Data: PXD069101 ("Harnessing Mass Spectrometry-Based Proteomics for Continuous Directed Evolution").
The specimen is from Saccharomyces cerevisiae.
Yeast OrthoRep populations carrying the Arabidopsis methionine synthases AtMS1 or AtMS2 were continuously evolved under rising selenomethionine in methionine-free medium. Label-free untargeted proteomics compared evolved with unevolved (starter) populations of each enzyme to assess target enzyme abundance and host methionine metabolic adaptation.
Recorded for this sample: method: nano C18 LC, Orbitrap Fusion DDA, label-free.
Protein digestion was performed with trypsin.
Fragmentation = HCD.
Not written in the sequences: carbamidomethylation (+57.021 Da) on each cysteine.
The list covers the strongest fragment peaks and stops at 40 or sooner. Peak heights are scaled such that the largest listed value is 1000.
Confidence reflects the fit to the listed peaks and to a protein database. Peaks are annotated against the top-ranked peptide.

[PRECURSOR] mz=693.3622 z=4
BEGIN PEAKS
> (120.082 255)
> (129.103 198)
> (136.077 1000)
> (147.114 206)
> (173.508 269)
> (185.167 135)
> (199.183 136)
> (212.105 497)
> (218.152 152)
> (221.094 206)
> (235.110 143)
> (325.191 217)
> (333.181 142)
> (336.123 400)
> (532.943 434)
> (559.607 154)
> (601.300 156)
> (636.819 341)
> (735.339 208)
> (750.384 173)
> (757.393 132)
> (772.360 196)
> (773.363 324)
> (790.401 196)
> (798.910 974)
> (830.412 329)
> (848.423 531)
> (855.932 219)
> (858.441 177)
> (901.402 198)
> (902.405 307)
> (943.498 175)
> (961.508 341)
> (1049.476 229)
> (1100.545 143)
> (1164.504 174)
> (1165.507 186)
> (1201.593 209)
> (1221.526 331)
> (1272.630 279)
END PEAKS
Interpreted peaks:
147.114: y1 +K
333.181: y3 +AD
757.393: y7
858.441: y8 +T
1100.545: y10 +NQ
1201.593: y11 +T
601.300: y11++
1272.630: y12 +A
636.819: y12++
750.384: y14++ +NI
798.910: y15++ +P
532.943: y15+++
855.932: y16++ +N
735.339: b6
848.423: b7 +I
961.508: b8 +L
129.103: y1-H2O
790.401: y15-NH3++
235.110: b4-H2O++
830.412: b7-H2O
943.498: b8-H2O
212.105: internal NP
325.191: internal PNI
120.082: immonium F
Putative peptide: EDNKFTILVNPNIATNQTSHSLADK, 0.99
Molecular formula: C119H192N34O42; Intensity explained: 60%; Observed mass: 2769.420 Da; Stretches of unproven order: E1-T6, N12-I13, N16-Q17, S19-L22, A23-D24